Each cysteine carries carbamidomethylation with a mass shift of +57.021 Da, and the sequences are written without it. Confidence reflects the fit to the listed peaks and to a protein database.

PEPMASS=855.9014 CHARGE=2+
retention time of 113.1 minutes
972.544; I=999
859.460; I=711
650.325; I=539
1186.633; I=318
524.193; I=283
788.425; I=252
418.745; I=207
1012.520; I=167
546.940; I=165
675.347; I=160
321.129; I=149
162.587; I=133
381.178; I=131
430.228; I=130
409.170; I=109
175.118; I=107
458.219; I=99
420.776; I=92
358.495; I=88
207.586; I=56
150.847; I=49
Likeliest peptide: EES[Phospho]VDVLAIDNTAVR (prob. 0.90)
Mods: phosphorylation on S3
Chemical formula: C68H116N19O30P
Theoretical neutral mass: 1709.7873 Da
Error: +0.5 ppm
Intensity explained: 54%
Backbone bonds with an ion: 6 of 14
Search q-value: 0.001
Protein: Methylmalonyl-CoA mutase, mitochondrial (LOC113120482, A0A6P6RKZ7)
Neutral mass: 1709.788 Da
Stretches of unproven order: E1-V4, D5-V6, D10-V14
Identified fragments:
175.118: y1
430.228: y8++
675.347: y6
788.425: y7
859.460: y8
972.544: y9
1186.633: y11

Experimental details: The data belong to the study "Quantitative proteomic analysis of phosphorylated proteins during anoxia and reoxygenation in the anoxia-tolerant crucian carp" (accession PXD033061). The sample material stems from Carassius carassius. Recorded for this sample: material: brain; extract: phosphopeptides (TiO2 enrichment). Protein cleavage by trypsin. The instrument was Q Exactive.